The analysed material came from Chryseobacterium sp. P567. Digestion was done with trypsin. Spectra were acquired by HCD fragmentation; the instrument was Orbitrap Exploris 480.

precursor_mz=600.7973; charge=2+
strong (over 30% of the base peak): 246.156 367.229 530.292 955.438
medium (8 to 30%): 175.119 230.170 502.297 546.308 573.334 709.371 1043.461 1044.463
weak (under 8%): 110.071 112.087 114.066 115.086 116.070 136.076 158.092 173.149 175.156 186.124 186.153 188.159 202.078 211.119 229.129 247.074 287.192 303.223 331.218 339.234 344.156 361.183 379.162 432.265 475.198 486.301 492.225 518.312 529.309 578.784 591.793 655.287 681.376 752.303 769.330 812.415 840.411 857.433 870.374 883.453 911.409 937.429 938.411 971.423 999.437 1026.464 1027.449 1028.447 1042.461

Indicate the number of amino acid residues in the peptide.
8 residues in total.

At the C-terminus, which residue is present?
It is arginine (R).

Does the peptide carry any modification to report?
Yes, modified as follows: a TMT 6/10/11-plex tag on the N-terminus.

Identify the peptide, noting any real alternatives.
#1 (tmt)-TTNYMDAR: 99%

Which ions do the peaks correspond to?
175.119: y1, 246.156: y2, 361.183: y3, 492.225: y4, 655.287: y5, 769.330: y6, 870.374: y7, 331.218: b1, 432.265: b2, 546.308: b3, 709.371: b4, 840.411: b5, 955.438: b6, 158.092: y1-17, 229.129: y2-17, 344.156: y3-17, 475.198: y4-17, 752.303: y6-17, 937.429: b6-18, 938.411: b6-17, 303.223: a1, 518.312: a3, 681.376: a4, 812.415: a5, 591.793: prec-18(2+), 247.074: internal-MD, 379.162: internal-TNY, 112.087: immonium R-17, 136.076: immonium Y, 230.170: cleaved tag

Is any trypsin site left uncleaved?
No missed cleavages.